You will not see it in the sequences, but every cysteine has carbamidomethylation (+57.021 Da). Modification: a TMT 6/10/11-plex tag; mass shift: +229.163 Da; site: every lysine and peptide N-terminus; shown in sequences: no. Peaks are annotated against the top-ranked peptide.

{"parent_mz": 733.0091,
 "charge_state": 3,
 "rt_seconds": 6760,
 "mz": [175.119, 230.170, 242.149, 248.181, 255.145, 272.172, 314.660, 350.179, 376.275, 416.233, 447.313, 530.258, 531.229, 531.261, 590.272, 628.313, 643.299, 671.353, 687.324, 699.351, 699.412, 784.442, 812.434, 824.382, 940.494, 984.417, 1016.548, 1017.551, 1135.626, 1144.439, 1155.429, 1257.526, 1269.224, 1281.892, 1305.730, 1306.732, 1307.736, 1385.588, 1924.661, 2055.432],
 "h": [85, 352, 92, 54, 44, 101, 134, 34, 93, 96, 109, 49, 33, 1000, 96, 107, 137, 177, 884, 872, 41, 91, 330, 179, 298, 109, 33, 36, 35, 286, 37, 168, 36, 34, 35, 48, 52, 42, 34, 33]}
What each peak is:
- y1, 175.12
- intact tag, 230.17
- int(LQ), 242.15
- y2-NH3, 255.15
- y2, 272.17
- b2, 416.23
- b3, 531.26
- y5, 590.27
- b4, 628.31
- a5, 671.35
- y6, 687.32
- b5, 699.35
- a6, 784.44
- b6, 812.43
- y7, 824.38
- b7, 940.49
- y8, 984.42
- y9, 1144.44
- y10, 1257.53
- y11, 1385.59
Rank 1: GEDPALQICCHPGCTPR
Estimated probability: 0.99
Modified residues: only the fixed ones; Molecular formula: C87[13C]4H146N27[15N]O29S3; Precursor error: -1.0 ppm; Matched intensity: 83%; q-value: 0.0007; Protein: Arylsulfatase A (ARSA, P15289); Protein's organism: Homo sapiens; Observed mass: 2196.005 Da

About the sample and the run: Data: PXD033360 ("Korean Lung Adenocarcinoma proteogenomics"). The sample was obtained from Homo sapiens. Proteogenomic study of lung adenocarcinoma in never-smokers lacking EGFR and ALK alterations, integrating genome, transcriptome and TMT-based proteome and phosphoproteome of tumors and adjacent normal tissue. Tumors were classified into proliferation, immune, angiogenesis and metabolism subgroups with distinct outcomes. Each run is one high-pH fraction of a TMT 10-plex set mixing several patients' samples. Sample conditions: material: lung tissue; clinical group: never-smoker lung adenocarcinoma without EGFR or ALK alteration; extract: tryptic peptides, high-pH reversed-phase fraction, global proteome; fraction: 18. Proteolytic enzyme: trypsin. MS/MS on Q Exactive, fragmentation by HCD.